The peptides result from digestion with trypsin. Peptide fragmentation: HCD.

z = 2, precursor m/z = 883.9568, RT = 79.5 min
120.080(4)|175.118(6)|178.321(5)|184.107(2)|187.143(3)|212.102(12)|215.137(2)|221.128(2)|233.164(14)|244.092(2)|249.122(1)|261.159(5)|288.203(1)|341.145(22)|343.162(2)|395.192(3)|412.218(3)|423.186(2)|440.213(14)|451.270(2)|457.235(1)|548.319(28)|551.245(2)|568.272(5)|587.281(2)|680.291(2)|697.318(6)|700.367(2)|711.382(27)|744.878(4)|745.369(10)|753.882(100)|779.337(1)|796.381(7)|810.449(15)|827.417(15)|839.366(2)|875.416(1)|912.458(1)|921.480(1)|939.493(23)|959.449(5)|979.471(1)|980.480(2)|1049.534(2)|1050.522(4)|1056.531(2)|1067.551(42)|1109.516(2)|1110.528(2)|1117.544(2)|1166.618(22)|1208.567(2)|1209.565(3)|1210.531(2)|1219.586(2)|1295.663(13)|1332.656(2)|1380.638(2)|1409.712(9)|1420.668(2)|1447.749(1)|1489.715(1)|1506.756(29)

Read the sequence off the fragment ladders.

Neutral precursor mass: 1765.899 Da, from m/z 883.9568 at charge 2+.

y series, reading in from the C-terminus, initial value water plus a proton (19.018):
y1 175.118: +156.100 = R
y2 288.203: +113.085 = L/I
y3 451.270: +163.067 = Y
y4 548.319: +97.049 = P
y5 711.382: +163.063 = Y
y6 810.449: +99.067 = V
y7 939.493: +129.044 = E
y8 1067.551: +128.058 = Q
y9 1166.618: +99.067 = V
y10 1295.663: +129.045 = E
y11 1409.712: +114.049 = N
y12 1506.756: +97.044 = P
Subtracting the last y ion from MH+: 260.15 = a gap that may be F + L/I (this step gives no order)

b ladder, read from the N-terminal end, beginning with a proton (1.007):
b2 261.159: +260.152 = a gap that may be F + L/I (this step gives no order)
b(n) 700.367: +439.208 = an unread stretch
b(n) 1056.531: +356.164 = a gap that may be C(+125.05) + K (this step gives no order)

Reading, N- to C-terminus: <gap 260.152>PNEVQEVYPYLR (unresolved stretches are given as masses). L = Leu or Ile.

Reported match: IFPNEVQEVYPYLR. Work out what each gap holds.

The gap of 260.152 is IF, calculated 260.152.
Whole peptide: calculated 1765.904 Da, measured 1765.899.

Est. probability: 0.99
Annotation:
120.080 Imm-F
175.118 y1+
184.107 int PN-CO
212.102 int PN
233.164 a2+
244.092 int NE
261.159 b2+
288.203 y2+
341.145 int PNE
343.162 int NEV
440.213 int PNEV
451.270 y3+
548.319 y4+
568.272 int PNEVQ
697.318 int PNEVQE
700.367 b6+
711.382 y5+
744.878 y12-H2O++
745.369 y12-NH3++
753.882 y12++
810.449 y6+
827.417 y13++
921.480 y7-H2O+
939.493 y7+
1049.534 y8-H2O+
1050.522 y8-NH3+
1056.531 b9+
1067.551 y8+
1166.618 y9+
1295.663 y10+
1409.712 y11+
1506.756 y12+